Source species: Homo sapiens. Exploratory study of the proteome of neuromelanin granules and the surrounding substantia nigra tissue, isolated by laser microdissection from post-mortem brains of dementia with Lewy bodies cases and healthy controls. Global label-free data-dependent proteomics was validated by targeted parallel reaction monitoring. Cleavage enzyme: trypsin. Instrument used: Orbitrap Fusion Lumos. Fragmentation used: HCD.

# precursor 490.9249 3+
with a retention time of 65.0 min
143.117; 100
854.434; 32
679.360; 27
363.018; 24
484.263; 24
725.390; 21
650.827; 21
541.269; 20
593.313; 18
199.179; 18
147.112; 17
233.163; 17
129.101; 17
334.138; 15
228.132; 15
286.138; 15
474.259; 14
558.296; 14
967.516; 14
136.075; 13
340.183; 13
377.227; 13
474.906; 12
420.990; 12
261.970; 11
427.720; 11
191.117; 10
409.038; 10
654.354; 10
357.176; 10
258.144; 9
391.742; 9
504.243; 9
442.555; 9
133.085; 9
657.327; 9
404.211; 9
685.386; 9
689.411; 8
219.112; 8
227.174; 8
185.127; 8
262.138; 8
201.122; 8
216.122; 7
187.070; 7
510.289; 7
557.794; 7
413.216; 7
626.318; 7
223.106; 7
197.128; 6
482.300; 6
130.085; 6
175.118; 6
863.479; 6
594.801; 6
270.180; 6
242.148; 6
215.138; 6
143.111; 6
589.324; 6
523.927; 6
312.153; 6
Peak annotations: y(1) +K 147.112, y(3) +QE 404.211, y(4) +H 541.269, y(5) +L 654.354, y(6) +A 725.390, y(7) +E 854.434, y(7)^2 427.720, y(8) +I 967.516, y(8)^2 484.263, y(9)^2 +F 557.794, y(10)^2 +A 593.313, y(11)^2 +D 650.827, b(2) +[+57.0215]-LD 286.138, b(3) +A 357.176, b(4) +F 504.243, y(1)-18 129.101, y(1)-17 130.085, a(1) 143.117, a(2) 258.144, internal AL 185.127, internal DA 187.070, internal AF-28 191.117, internal AF 219.112, internal DAF 334.138
Candidates, best first:
1) [+57.0215]-LDAFIEALHQEK (85%)
Molecular formula: C66H103N17O21; Theoretical neutral mass: 1469.7514 Da; Precursor error: +1.0 ppm; Organism: Homo sapiens; Neutral mass: 1469.753 Da; Order not shown by the fragments: Q10-E11